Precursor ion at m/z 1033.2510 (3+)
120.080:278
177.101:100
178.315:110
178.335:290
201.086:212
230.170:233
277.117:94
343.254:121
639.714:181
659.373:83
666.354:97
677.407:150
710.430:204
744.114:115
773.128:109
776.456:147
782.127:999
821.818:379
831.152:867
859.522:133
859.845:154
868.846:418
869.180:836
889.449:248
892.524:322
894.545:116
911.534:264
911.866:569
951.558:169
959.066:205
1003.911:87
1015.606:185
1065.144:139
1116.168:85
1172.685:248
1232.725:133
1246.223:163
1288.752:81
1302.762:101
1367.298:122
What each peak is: 343.254: b1 +(+229.16)-I; 889.449: b6; 659.373: b8++ +AK(+229.16); 894.545: b10++ +LK(+229.16); 959.066: b11++ +E; 1015.606: b12++ +I; 1065.144: b13++ +V; 1172.685: b15++ +TN; 1246.223: b16++ +F; 1302.762: b17++ +L; 201.086: y2-H2O; 120.080: imm. F; 230.170: whole tag
Peptide: (+229.16)-ISEQSDAK(+229.16)LK(+229.16)EIVTNFLAGFEA
Certainty: 90%
Modified residues: a TMT 6/10/11-plex tag on the N-terminus, a TMT 6/10/11-plex tag on K8 and a TMT 6/10/11-plex tag on K10; Elemental formula: C132[13C]12H232N29[15N]3O42; Bond coverage: 10 of 21; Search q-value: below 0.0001; Species: Homo sapiens; Precursor neutral mass: 3096.731 Da

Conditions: Taxon: Homo sapiens. Recorded for this sample: material: cultured cells. Proteins were proteolysed with trypsin. MS instrument: Orbitrap Fusion Lumos | fragmentation: HCD.